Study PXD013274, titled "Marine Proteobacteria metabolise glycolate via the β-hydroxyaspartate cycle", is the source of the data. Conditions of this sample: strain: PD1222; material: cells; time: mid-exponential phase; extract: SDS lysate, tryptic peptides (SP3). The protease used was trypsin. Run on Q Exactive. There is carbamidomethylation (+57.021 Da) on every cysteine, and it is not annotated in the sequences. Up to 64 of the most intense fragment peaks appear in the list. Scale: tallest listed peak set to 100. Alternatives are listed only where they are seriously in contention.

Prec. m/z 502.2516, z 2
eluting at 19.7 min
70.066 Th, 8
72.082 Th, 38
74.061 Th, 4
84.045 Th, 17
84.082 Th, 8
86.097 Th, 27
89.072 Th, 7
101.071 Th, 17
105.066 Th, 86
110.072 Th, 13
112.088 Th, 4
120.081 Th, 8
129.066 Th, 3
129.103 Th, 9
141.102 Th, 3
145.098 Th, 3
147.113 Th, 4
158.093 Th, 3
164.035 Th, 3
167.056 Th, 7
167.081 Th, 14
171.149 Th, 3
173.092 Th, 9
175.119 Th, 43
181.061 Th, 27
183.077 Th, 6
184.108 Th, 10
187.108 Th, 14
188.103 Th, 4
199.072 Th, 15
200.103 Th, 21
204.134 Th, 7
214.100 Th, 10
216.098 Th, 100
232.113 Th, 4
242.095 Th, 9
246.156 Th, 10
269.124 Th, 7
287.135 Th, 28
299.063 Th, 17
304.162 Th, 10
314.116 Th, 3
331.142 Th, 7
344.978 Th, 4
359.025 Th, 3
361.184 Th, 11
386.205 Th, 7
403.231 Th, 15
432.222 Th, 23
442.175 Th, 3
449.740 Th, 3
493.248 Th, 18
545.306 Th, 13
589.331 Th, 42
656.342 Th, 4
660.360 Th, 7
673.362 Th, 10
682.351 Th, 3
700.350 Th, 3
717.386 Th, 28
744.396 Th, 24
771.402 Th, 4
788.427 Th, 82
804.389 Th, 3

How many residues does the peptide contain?
The peptide is 9 residues long.

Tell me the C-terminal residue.
That is arginine (R).

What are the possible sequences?
QMAQIAGER, 0.99

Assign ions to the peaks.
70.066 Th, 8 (unknown)
72.082 Th, 38 (unknown)
74.061 Th, 4 (unknown)
84.045 Th, 17 (immonium E-H2O)
84.082 Th, 8 (unknown)
86.097 Th, 27 (immonium L/I)
89.072 Th, 7 (unknown)
101.071 Th, 17 (a1)
105.066 Th, 86 (unknown)
110.072 Th, 13 (unknown)
112.088 Th, 4 (immonium R-NH3)
120.081 Th, 8 (unknown)
129.066 Th, 3 (unknown)
129.103 Th, 9 (unknown)
141.102 Th, 3 (unknown)
145.098 Th, 3 (unknown)
147.113 Th, 4 (unknown)
158.093 Th, 3 (y1-NH3)
164.035 Th, 3 (unknown)
167.056 Th, 7 (unknown)
167.081 Th, 14 (unknown)
171.149 Th, 3 (unknown)
173.092 Th, 9 (unknown)
175.119 Th, 43 (y1)
181.061 Th, 27 (unknown)
183.077 Th, 6 (unknown)
184.108 Th, 10 (unknown)
187.108 Th, 14 (unknown)
188.103 Th, 4 (unknown)
199.072 Th, 15 (unknown)
200.103 Th, 21 (unknown)
204.134 Th, 7 (unknown)
214.100 Th, 10 (unknown)
216.098 Th, 100 (unknown)
232.113 Th, 4 (a2)
242.095 Th, 9 (b2-H2O)
246.156 Th, 10 (unknown)
269.124 Th, 7 (unknown)
287.135 Th, 28 (y2-NH3)
299.063 Th, 17 (unknown)
304.162 Th, 10 (y2)
314.116 Th, 3 (b3-NH3)
331.142 Th, 7 (b3)
344.978 Th, 4 (unknown)
359.025 Th, 3 (unknown)
361.184 Th, 11 (y3)
386.205 Th, 7 (unknown)
403.231 Th, 15 (unknown)
432.222 Th, 23 (y4)
442.175 Th, 3 (b4-NH3)
449.740 Th, 3 (unknown)
493.248 Th, 18 (precursor-H2O++)
545.306 Th, 13 (y5)
589.331 Th, 42 (unknown)
656.342 Th, 4 (y6-NH3)
660.360 Th, 7 (unknown)
673.362 Th, 10 (y6)
682.351 Th, 3 (unknown)
700.350 Th, 3 (b7)
717.386 Th, 28 (unknown)
744.396 Th, 24 (y7)
771.402 Th, 4 (unknown)
788.427 Th, 82 (unknown)
804.389 Th, 3 (unknown)

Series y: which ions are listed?
y1, y2, y3, y4, y5, y6 and y7.

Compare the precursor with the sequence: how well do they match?
Calculated m/z: 502.2531; error: -3.0 ppm.

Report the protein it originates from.
UDP-N-acetylmuramoyl-L-alanyl-D-glutamate--2,6-diaminopimelate ligase (murE, A1AZK4), residues 243 to 251.